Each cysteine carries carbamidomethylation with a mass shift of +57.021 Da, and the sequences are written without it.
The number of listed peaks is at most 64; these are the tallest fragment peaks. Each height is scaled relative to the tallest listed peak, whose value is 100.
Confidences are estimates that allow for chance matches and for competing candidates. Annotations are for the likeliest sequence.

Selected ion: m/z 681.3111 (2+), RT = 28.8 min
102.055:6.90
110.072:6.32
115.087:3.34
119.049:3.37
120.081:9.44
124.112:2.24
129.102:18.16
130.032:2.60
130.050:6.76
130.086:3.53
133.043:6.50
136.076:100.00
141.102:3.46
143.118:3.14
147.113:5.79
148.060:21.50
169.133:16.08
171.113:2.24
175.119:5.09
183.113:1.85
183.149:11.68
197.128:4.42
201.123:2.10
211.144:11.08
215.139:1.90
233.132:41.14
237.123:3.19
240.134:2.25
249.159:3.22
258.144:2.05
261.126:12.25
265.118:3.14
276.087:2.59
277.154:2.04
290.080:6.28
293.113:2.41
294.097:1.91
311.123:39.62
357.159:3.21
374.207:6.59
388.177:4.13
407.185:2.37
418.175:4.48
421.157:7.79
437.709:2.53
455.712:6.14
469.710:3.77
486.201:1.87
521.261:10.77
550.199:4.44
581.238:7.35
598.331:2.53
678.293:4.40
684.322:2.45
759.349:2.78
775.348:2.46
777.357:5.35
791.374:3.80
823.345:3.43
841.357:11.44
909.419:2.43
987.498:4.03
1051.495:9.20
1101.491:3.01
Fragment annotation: y1 +Q(+0.98) (148.060), y2 +Y (311.123), y4 +PL (521.261), y5 +Y (684.322), y8 +CEK (1101.491), b2 +M(+15.99)L (261.126), b3 +C (421.157), b4 +E (550.199), b5 +K (678.293), b6 +Y (841.357), b7++ +P (469.710), b8 +L (1051.495), y1-H2O (130.050), y2-H2O (293.113), y2-NH3 (294.097), y3-NH3 (407.185), b2-CH4SO (197.128), b3-CH4SO (357.159), b4-CH4SO (486.201), b6-CH4SO (777.357), b6-H2O (823.345), b8-CH4SO (987.498), a2 (233.132), int(PL-CO) (183.149), int(PL) (211.144), int(EK-H2O) (240.134), int(LY-CO) (249.159), int(EK) (258.144), int(LY) (277.154), int(CE) (290.080), int(YPL) (374.207), int(CEK) (418.175), int(CEKY) (581.238), Imm-E (102.055), Imm-C(cam) (133.043), Imm-Y (136.076)
Proposed peptide: M(+15.99)LCEKYPLYQ(+0.98)
Assignment confidence: near certain, 99%
Modified residues: oxidation on M1 and deamidation on Q10
Error: +2.4 ppm
Share of listed intensity explained: 75%
Bonds covered: 8 of 9
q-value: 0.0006
From protein: Serine hydroxymethyltransferase (glyA, A3DEB1)
Observed mass: 1360.608 Da

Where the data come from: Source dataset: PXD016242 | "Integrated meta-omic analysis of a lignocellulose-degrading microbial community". Recorded for this sample: organism: SEM1b microbial consortium (Ruminiclostridium thermocellum, Coprothermobacter proteolyticus, Methanothermobacter thermautotrophicus and others); material: cells from culture; medium: spruce cellulose medium; time: 23 h. The sample was digested using trypsin. Mass spectrometer Q Exactive, fragmentation HCD.